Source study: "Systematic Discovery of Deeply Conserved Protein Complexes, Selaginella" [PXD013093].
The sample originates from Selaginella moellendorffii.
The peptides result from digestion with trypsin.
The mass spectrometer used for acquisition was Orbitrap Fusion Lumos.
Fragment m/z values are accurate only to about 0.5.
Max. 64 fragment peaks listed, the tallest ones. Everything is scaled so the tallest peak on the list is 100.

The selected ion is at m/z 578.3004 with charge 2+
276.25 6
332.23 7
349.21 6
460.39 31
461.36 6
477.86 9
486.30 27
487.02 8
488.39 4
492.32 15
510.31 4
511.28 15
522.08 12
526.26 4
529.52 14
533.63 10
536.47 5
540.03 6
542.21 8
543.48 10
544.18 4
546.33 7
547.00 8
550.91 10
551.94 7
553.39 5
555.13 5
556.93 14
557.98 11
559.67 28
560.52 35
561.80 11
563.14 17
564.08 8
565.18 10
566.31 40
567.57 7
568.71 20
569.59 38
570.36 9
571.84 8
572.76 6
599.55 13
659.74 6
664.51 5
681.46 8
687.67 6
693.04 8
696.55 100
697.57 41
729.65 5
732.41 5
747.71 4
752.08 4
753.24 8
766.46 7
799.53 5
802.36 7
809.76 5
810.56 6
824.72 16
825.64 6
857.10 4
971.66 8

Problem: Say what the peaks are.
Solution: [(599.55, "y6"), (696.55, "y7"), (824.72, "y8"), (971.66, "y9"), (486.30, "y9++"), (522.08, "y10++"), (332.23, "b3"), (460.39, "b4"), (569.59, "p-H2O++"), (461.36, "b4 isotope"), (697.57, "y7 isotope"), (825.64, "y8 isotope")]

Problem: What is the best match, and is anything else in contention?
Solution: IAM[Oxidation]QPPQGAAR
Confidence: high

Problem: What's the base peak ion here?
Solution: The peak at m/z 696.55 is y7: the last 7 residues (PPQGAAR), charge 1+.